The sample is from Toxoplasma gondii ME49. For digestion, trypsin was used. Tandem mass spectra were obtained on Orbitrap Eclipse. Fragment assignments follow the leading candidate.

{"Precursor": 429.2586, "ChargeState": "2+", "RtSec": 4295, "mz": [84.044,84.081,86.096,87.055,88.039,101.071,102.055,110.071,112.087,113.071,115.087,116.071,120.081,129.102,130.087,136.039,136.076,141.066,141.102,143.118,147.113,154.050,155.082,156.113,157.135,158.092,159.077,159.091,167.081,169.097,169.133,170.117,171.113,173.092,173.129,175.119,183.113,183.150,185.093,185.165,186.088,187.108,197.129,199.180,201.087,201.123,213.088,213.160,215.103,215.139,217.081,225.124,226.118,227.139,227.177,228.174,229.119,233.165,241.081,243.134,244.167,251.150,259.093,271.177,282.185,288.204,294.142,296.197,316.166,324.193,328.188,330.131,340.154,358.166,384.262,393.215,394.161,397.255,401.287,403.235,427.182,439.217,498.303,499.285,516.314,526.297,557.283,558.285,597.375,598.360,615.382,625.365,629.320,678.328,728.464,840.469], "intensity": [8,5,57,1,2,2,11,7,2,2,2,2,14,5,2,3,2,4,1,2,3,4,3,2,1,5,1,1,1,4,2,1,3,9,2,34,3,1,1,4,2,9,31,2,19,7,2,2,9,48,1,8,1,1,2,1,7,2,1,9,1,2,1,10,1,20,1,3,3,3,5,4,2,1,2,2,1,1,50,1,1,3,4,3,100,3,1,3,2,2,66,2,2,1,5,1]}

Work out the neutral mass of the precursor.
From (m/z − 1.00728) × 2 we get 856.503 Da.

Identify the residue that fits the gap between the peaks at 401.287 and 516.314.
The spacing comes out at 115.027. That corresponds to aspartate (D), residue mass 115.027.

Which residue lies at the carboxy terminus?
Arginine, written R.

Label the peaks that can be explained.
84.044 (immonium E-H2O), 86.096 (immonium L/I), 88.039 (immonium D), 102.055 (a1+), 112.087 (immonium R-NH3), 158.092 (y1-NH3+), 175.119 (y1+), 185.165 (internal-LV-CO), 187.108 (internal-VD-CO), 199.180 (internal-LL-CO), 201.123 (internal-DL-CO), 213.160 (internal-LV), 215.103 (internal-VD), 215.139 (a2+), 225.124 (b2-H2O+), 227.177 (internal-LL), 229.119 (internal-DL), 243.134 (b2+), 271.177 (y2-NH3+), 288.204 (y2+), 324.193 (b3-H2O+), 328.188 (internal-LVD), 384.262 (y3-NH3+), 401.287 (y3+), 439.217 (b4-H2O+), 498.303 (y4-H2O+), 499.285 (y4-NH3+), 516.314 (y4+), 597.375 (y5-H2O+), 598.360 (y5-NH3+), 615.382 (y5+), 728.464 (y6+)

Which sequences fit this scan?
1) ELVDLLR 0.99

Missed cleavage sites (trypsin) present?
Missed cleavages: none.